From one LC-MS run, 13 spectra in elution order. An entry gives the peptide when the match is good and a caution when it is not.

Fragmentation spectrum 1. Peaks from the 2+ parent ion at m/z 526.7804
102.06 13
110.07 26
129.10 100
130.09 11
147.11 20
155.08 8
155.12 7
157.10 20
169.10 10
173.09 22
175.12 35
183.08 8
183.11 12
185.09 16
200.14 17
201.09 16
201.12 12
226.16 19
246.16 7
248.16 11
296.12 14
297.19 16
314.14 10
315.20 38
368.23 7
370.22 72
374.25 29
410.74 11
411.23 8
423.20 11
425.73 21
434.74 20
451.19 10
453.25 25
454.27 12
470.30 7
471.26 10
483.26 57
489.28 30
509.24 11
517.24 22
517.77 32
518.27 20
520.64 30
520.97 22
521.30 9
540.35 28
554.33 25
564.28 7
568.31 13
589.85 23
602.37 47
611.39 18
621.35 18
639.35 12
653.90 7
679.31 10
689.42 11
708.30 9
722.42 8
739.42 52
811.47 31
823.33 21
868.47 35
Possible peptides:
1. SPEHLDKAR [99%]
Modified residues: none | Calculated monoisotopic mass: 1051.5411 Da | Precursor mass error: +4.9 ppm | Protein: L-glutamate gamma-semialdehyde dehydrogenase (putA, Q725V6)
Matched peaks: [(370.22, "y6^2+"), (483.26, "y8^2+"), (739.42, "y6"), (602.37, "y5"), (868.47, "y7"), (175.12, "y1"), (517.77, "p-18^2+"), (489.28, "y4"), (374.25, "y3"), (110.07, "imm(H)"), (425.73, "y7-18^2+"), (157.10, "a2"), (434.74, "y7^2+"), (518.27, "p-17^2+"), (200.14, "KA internal"), (185.09, "b2"), (296.12, "b3-18"), (102.06, "imm(E)"), (423.20, "a4"), (679.31, "b6"), (451.19, "b4"), (314.14, "b3"), (246.16, "y2"), (564.28, "b5")]

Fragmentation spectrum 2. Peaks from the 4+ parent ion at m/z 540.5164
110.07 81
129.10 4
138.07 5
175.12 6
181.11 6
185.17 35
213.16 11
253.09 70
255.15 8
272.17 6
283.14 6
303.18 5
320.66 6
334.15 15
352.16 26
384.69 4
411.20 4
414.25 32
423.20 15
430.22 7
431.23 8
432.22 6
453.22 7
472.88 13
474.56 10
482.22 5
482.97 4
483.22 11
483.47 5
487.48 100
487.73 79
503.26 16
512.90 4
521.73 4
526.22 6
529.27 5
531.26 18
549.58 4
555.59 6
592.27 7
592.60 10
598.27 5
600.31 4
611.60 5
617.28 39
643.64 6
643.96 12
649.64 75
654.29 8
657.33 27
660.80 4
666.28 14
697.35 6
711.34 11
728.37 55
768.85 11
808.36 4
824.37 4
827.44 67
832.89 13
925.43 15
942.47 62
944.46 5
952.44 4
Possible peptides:
1. LVPGQQDTSGRDHAGHAEAGR [99%]
Modified residues: none | Calculated monoisotopic mass: 2158.0264 Da | Precursor mass error: +4.7 ppm | Protein: Response regulator (DVU_2580, Q728M3)
Matched peaks: [(487.48, "y19^4+"), (110.07, "imm(H)"), (487.73, "y19^4+ iso1"), (649.64, "y19^3+"), (185.17, "a2"), (503.26, "y5"), (925.43, "y18^2+"), (832.89, "y16^2+"), (768.85, "y15^2+"), (213.16, "b2"), (711.34, "y14^2+"), (474.56, "y14^3+"), (453.22, "y9^2+"), (555.59, "y16^3+"), (526.22, "PGQQD internal"), (283.14, "PGQ internal"), (697.35, "y7"), (432.22, "y4"), (320.66, "y6^2+"), (175.12, "y1"), (303.18, "y3"), (598.27, "y17^3+"), (824.37, "y16-17^2+"), (384.69, "y8^2+"), (512.90, "y15^3+"), (660.80, "y13^2+"), (411.20, "PGQQ internal")]

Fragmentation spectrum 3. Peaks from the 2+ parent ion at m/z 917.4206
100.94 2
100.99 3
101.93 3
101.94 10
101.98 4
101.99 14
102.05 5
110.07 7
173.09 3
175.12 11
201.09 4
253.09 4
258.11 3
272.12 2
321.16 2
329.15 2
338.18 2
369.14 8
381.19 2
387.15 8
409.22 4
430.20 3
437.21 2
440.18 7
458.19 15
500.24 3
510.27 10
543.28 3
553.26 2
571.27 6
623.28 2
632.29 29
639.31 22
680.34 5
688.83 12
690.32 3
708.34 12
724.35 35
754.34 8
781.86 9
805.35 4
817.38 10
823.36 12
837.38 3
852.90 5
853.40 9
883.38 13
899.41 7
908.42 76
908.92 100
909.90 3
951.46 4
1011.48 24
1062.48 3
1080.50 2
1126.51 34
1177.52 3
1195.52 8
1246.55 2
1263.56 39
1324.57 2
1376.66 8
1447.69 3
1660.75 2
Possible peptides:
1. EAADALHDKEDETAYR [99%]
Modified residues: none | Calculated monoisotopic mass: 1832.8177 Da | Precursor mass error: +4.9 ppm | Protein: Uncharacterized protein (DVU_1980, Q72AL2)
Matched peaks: [(908.92, "p-18^2+ iso1"), (908.42, "p-18^2+"), (1263.56, "y10"), (724.35, "y12^2+"), (1126.51, "y9"), (632.29, "y10^2+"), (1011.48, "y8"), (639.31, "y5"), (458.19, "b5"), (883.38, "y7"), (823.36, "b8"), (688.83, "y11^2+"), (708.34, "b7"), (175.12, "y1"), (817.38, "y14^2+"), (510.27, "y4"), (853.40, "y15^2+ iso1"), (781.86, "y13^2+"), (1195.52, "b11"), (754.34, "y6"), (1376.66, "y11"), (387.15, "b4"), (369.14, "b4-18"), (440.18, "b5-18"), (110.07, "imm(H)"), (571.27, "b6"), (680.34, "a7"), (852.90, "y15^2+"), (253.09, "HD internal"), (805.35, "b8-18"), (201.09, "b2"), (951.46, "b9"), (409.22, "y3"), (543.28, "a6"), (690.32, "b7-18"), (430.20, "a5"), (258.11, "AAD internal"), (1447.69, "y12"), (1177.52, "b11-18"), (173.09, "a2"), (1062.48, "b10-18"), (553.26, "b6-18"), (381.19, "HDK internal"), (1324.57, "b12"), (338.18, "y2"), (623.28, "y10-18^2+"), (272.12, "b3"), (437.21, "DALH internal"), (1080.50, "b10"), (1246.55, "y10-17"), (321.16, "y2-17"), (329.15, "AADA internal")]

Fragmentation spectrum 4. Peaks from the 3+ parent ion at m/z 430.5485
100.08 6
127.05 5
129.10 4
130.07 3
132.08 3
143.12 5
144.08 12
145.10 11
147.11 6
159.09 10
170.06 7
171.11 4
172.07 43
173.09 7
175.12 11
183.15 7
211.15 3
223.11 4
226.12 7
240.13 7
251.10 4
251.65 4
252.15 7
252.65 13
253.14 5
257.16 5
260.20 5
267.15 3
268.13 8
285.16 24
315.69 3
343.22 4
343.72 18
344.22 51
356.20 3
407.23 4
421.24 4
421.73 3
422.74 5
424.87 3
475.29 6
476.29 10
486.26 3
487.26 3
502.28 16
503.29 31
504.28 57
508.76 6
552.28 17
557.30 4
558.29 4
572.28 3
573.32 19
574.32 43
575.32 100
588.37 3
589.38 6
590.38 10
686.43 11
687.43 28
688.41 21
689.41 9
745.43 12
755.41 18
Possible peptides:
1. WSGDVDRDIAR [90%]
Modified residues: none | Calculated monoisotopic mass: 1288.6160 Da | Precursor mass error: +5.9 ppm | Protein: Lipoprotein, putative (DVU_3128, Q726I0)
Matched peaks: [(552.28, "y10^2+"), (175.12, "y1"), (159.09, "imm(W)"), (508.76, "y9^2+"), (422.74, "y7^2+"), (315.69, "y5^2+"), (424.87, "p-17^3+")]

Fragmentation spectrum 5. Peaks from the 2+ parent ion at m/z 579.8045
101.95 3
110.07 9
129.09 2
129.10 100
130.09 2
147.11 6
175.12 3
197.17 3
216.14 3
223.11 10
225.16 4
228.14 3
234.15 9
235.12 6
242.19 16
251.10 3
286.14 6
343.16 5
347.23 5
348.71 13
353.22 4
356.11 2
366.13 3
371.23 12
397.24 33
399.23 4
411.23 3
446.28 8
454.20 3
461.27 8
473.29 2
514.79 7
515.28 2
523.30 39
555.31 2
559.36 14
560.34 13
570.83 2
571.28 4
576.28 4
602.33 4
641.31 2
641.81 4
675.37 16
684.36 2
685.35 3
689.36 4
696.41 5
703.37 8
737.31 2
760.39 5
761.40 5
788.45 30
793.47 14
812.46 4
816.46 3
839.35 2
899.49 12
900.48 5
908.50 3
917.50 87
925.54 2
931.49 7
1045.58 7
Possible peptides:
1. SYDPHITLGR [99%]
Modified residues: none | Calculated monoisotopic mass: 1157.5829 Da | Precursor mass error: +9.9 ppm | Protein: RNA 2',3'-cyclic phosphodiesterase (LigT, Q6LZL3)
Matched peaks: [(397.24, "y7^2+"), (559.36, "y5"), (793.47, "y7"), (348.71, "y6^2+"), (223.11, "a2"), (110.07, "imm(H)"), (446.28, "y4"), (696.41, "y6"), (251.10, "b2"), (175.12, "y1"), (908.50, "y8"), (366.13, "b3")]
Likely interfering peptide: LKELDVNLSK (2+), giving y1 147.11, y2 234.15, b2 242.19, y3 347.23, b3 371.23, y4 461.27, y5 560.34, y6 675.37, y7 788.45, y8 917.50, b8 925.54

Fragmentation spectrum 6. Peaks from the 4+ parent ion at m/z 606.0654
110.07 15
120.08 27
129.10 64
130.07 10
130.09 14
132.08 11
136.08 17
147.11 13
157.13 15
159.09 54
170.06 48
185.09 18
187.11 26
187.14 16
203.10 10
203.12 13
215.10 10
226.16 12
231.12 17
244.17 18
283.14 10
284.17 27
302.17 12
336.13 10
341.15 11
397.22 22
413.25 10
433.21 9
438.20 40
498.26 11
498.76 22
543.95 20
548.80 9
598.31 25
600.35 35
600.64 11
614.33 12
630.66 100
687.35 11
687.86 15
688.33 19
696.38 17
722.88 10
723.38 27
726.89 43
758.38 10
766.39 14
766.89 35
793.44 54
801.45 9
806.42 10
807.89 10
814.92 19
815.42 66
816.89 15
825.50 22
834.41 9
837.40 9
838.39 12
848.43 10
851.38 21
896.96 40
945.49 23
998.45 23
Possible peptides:
1. TTVMVPPGADPHTYEPKPSQLR [90%]
Modified residues: none | Calculated monoisotopic mass: 2420.2158 Da | Precursor mass error: +6.9 ppm | Protein: Cation ABC transporter, periplasmc-binding protein (DVU_1343, Q72CE0)
Matched peaks: [(630.66, "y17^3+"), (726.89, "y12^2+"), (896.96, "y16^2+"), (438.20, "PPGAD internal"), (600.35, "y5"), (284.17, "b3-18"), (598.31, "y16^3+"), (945.49, "y17^2+"), (825.50, "y7"), (185.09, "b2-18"), (136.08, "imm(Y)"), (110.07, "imm(H)"), (838.39, "b16-18^2+"), (302.17, "b3"), (341.15, "PGAD internal"), (203.10, "b2"), (848.43, "y15^2+"), (413.25, "y7^2+"), (433.21, "b4")]

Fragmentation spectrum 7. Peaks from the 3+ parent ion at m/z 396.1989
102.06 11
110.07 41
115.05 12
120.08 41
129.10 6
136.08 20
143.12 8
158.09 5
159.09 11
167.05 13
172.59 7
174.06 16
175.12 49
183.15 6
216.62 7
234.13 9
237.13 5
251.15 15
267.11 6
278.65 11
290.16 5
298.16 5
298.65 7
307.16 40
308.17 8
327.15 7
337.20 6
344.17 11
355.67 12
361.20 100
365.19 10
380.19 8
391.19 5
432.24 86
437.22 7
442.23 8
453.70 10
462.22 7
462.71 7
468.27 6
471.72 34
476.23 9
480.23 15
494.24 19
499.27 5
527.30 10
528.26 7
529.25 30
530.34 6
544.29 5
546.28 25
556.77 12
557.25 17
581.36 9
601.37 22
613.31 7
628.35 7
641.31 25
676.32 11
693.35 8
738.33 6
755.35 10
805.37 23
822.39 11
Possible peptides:
1. GGLHEFNAWR [99%]
Modified residues: none | Calculated monoisotopic mass: 1185.5679 Da | Precursor mass error: +5.8 ppm | Protein: Queuine tRNA-ribosyltransferase (tgt, Q72E53)
Matched peaks: [(361.20, "y2"), (432.24, "y3"), (175.12, "y1"), (110.07, "imm(H)"), (120.08, "imm(F)"), (471.72, "y7-17^2+"), (529.25, "y4-17"), (546.28, "y4"), (641.31, "b6"), (805.37, "y6-17"), (494.24, "b5"), (251.15, "LH internal"), (480.23, "y7^2+"), (556.77, "y9-17^2+"), (115.05, "b2"), (344.17, "y2-17"), (676.32, "y5-17"), (159.09, "imm(W)"), (102.06, "imm(E)"), (822.39, "y6"), (365.19, "b4"), (755.35, "b7"), (476.23, "b5-18"), (693.35, "y5"), (308.17, "GLH internal"), (380.19, "LHE internal"), (216.62, "y3^2+"), (528.26, "y8-17^2+"), (613.31, "a6"), (437.22, "GLHE internal"), (172.59, "y2-17^2+"), (267.11, "HE internal"), (738.33, "b7-17"), (337.20, "a4"), (158.09, "y1-17")]

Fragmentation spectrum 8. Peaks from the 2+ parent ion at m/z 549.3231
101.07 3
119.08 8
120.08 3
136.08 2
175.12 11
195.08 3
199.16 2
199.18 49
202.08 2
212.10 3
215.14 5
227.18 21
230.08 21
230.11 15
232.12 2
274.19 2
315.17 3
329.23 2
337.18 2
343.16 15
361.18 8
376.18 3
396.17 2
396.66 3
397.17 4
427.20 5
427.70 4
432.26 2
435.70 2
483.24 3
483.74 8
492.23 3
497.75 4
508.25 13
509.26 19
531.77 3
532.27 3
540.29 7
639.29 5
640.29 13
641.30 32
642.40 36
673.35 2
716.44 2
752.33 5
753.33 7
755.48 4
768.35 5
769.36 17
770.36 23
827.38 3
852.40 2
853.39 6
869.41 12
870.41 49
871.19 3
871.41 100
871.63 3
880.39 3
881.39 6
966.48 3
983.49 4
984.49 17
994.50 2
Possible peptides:
1. DNLIPLGVTR [99%]
Modified residues: none | Calculated monoisotopic mass: 1096.6241 Da | Precursor mass error: +6.9 ppm | Protein: ThiH protein (thiH, Q72AA4)
Matched peaks: [(642.40, "y6"), (230.08, "b2"), (343.16, "b3"), (175.12, "y1"), (755.48, "y7"), (315.17, "a3"), (432.26, "y4"), (202.08, "a2")]

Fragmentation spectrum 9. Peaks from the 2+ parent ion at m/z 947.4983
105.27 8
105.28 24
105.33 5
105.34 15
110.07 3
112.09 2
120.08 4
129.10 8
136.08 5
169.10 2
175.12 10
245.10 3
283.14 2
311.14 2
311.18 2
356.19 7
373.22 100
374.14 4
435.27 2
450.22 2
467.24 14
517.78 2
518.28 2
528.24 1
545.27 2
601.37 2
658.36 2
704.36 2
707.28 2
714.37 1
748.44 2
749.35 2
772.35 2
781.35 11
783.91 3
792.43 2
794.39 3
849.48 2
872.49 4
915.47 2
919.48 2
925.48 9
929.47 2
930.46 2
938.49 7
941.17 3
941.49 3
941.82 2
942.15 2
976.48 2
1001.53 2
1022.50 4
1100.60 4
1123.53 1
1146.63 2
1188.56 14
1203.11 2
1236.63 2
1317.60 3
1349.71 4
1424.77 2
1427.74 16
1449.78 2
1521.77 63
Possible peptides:
1. YFRPTEVETLLGDPTR [99%]
Modified residues: none | Calculated monoisotopic mass: 1892.9632 Da | Precursor mass error: +9.9 ppm | Protein: GDP-mannose 4,6-dehydratase (gmd, Q72EX0)
Matched peaks: [(373.22, "y3"), (1521.77, "b13"), (1427.74, "y13"), (467.24, "b3"), (175.12, "y1"), (356.19, "y3-17"), (938.49, "p-18^2+"), (136.08, "imm(Y)"), (120.08, "imm(F)"), (1100.60, "y10"), (1022.50, "b8"), (872.49, "y8"), (1349.71, "b11"), (794.39, "b6"), (783.91, "y14-17^2+"), (450.22, "b3-17"), (792.43, "y14^2+"), (283.14, "a2"), (1236.63, "b10"), (1001.53, "y9"), (545.27, "y5"), (112.09, "imm(R-17)"), (658.36, "y6"), (311.14, "b2"), (528.24, "y5-17"), (714.37, "y13^2+")]

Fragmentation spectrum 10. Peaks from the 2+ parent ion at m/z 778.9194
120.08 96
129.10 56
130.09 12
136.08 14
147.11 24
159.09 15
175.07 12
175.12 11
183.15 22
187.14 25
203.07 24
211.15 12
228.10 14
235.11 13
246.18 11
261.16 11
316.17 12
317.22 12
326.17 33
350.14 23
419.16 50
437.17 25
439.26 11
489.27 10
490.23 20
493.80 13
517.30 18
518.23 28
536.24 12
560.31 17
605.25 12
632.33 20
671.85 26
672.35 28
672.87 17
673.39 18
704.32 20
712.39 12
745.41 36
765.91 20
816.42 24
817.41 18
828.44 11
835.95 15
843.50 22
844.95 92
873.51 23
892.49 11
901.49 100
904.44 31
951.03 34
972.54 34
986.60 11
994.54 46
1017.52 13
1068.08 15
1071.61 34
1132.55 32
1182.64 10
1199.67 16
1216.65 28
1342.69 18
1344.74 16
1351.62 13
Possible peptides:
1. TLPLDLSLVDAEDR [90%]
Modified residues: none | Calculated monoisotopic mass: 1555.8094 Da | Precursor mass error: +9.6 ppm | Protein: Sensory box protein (DVU_2590, Q728L3)
Matched peaks: [(1132.55, "y10"), (904.44, "y8"), (672.35, "y12^2+ iso1"), (671.85, "y12^2+"), (187.14, "a2"), (704.32, "y6"), (490.23, "y4"), (1342.69, "y12"), (817.41, "y7"), (1017.52, "y9"), (605.25, "y5"), (175.12, "y1")]
Likely interfering peptide: SDFSVIGTWKDDIKIDAEAVK (3+), giving y1 147.11, b2 203.07, y2 246.18, y3 317.22, b3 350.14, b4 437.17, y5 517.30, b5 536.24, y6 632.33, y7 745.41, y8 873.51, y9 986.60, y11 1216.65, y12 1344.74, b12 1351.62

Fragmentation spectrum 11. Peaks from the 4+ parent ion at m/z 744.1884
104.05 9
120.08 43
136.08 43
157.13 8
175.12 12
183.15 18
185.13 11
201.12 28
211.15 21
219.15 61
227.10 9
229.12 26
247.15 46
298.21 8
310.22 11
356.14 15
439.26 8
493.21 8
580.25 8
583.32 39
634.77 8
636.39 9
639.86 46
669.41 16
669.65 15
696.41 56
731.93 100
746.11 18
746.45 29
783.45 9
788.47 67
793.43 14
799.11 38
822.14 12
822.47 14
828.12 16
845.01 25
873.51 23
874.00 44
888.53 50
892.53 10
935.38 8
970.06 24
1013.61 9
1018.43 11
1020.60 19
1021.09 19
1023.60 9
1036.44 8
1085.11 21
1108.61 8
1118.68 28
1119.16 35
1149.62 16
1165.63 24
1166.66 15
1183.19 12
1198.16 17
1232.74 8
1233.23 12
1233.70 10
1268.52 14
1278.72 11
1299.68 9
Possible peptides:
1. DIAPLVEPIAAETRPVVVVVNKIDLFR [60%]
2. another sequence or form [40%]
Matched peaks: [(120.08, "imm(F)"), (746.45, "y20^3+ iso1"), (201.12, "a2"), (1118.68, "y20^2+"), (229.12, "b2"), (746.11, "y20^3+"), (1183.19, "y21^2+"), (175.12, "y1"), (822.14, "y22^3+"), (1013.61, "y18^2+"), (1232.74, "y22^2+")]
Likely interfering peptide: VFMDSPEETYSLLALIGNTEKYAVKR (4+), giving b2 247.15, b4 493.21, b5 580.25, y5 636.39, b9 1036.44, y9 1108.61, y11 1278.72

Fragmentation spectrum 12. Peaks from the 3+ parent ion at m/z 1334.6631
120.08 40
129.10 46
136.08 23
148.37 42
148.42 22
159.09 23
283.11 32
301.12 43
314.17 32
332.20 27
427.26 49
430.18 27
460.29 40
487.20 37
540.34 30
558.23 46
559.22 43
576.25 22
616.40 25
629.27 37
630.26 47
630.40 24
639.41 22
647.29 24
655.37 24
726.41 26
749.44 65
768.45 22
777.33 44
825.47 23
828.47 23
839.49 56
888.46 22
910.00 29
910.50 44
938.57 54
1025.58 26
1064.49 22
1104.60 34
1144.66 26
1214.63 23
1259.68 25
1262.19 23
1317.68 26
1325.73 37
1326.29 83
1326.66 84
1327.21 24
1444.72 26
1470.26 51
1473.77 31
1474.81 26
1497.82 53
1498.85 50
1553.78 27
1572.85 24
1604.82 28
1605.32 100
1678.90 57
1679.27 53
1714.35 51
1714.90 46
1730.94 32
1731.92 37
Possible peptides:
1. EGNFGAAFGNVDENMLEGFALYGTPEEVVEKVKALEK [60%]
2. another sequence or form [40%]
Matched peaks: [(1605.32, "y29^2+ iso1"), (749.44, "y13^2+"), (630.26, "b7-17"), (558.23, "b6-18"), (129.10, "y1-18"), (777.33, "b8-17"), (910.50, "y16^2+ iso1"), (559.22, "b6-17"), (301.12, "b3"), (120.08, "imm(F)"), (487.20, "b5-18"), (629.27, "b7-18"), (283.11, "b3-18"), (910.00, "y16^2+"), (1604.82, "y29^2+"), (332.20, "FAL internal"), (430.18, "b4-18"), (647.29, "b7"), (828.47, "y15^2+"), (136.08, "imm(Y)"), (576.25, "b6"), (1064.49, "b11")]
Likely interfering peptide: LAEIIVEAVSAVVDDEGKVDKDLIK (2+), giving b3 314.17, b4 427.26, b5 540.34, y5 616.40, b6 639.41, b7 768.45, b8 839.49, b9 938.57, y10 1144.66, y14 1572.85

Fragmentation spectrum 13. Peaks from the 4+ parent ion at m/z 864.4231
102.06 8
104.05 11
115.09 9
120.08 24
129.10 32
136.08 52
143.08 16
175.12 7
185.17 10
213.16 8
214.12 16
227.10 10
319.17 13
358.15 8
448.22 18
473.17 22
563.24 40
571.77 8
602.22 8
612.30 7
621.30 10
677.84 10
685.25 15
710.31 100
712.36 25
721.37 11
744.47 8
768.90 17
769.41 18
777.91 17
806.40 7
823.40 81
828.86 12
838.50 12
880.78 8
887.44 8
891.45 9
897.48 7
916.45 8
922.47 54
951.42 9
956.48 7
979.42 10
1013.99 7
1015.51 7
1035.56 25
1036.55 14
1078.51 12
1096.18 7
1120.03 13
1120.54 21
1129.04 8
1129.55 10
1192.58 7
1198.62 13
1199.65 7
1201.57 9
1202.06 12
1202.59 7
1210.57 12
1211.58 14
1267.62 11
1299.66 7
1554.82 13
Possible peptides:
1. EYKHPAGLMDVLSIPEMDETYLVLFDESGR [99%]
Modified residues: none | Calculated monoisotopic mass: 3453.6472 Da | Precursor mass error: +4.6 ppm | Protein: Small ribosomal subunit protein eS4 (rps4e, P62428)
Matched peaks: [(710.31, "y6"), (823.40, "y7"), (922.47, "y8"), (136.08, "imm(Y)"), (563.24, "y5"), (712.36, "b13-18^2+"), (1035.56, "y9"), (120.08, "imm(F)"), (473.17, "PEMD internal"), (1120.54, "b20-17^2+"), (448.22, "y4"), (777.91, "b14^2+"), (768.90, "b14-18^2+"), (1554.82, "b14"), (1120.03, "b20-18^2+"), (1198.62, "y10"), (319.17, "y3"), (1078.51, "b19^2+"), (1202.06, "b21-17^2+"), (1210.57, "b21^2+"), (721.37, "b13^2+"), (104.05, "imm(M)"), (677.84, "b12^2+"), (621.30, "b11^2+"), (227.10, "PE internal"), (185.17, "VL-28 internal"), (1201.57, "b21-18^2+"), (602.22, "PEMDE internal"), (358.15, "PEM internal"), (102.06, "a1"), (213.16, "VL internal"), (1129.04, "b20^2+"), (571.77, "b10^2+"), (1013.99, "b18^2+"), (956.48, "b17^2+"), (175.12, "y1"), (612.30, "b11-18^2+"), (1299.66, "y11")]

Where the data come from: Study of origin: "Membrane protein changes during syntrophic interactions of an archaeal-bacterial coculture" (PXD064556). Species listed for the study: Nitratidesulfovibrio vulgaris str. Hildenborough and Methanococcus maripaludis S2. Conditions of this sample: material: whole cells; medium: CCMA medium, anaerobic, 37 °C; time: stationary phase. Digestion: trypsin. Spectra were recorded on Orbitrap Exploris 480 using HCD fragmentation.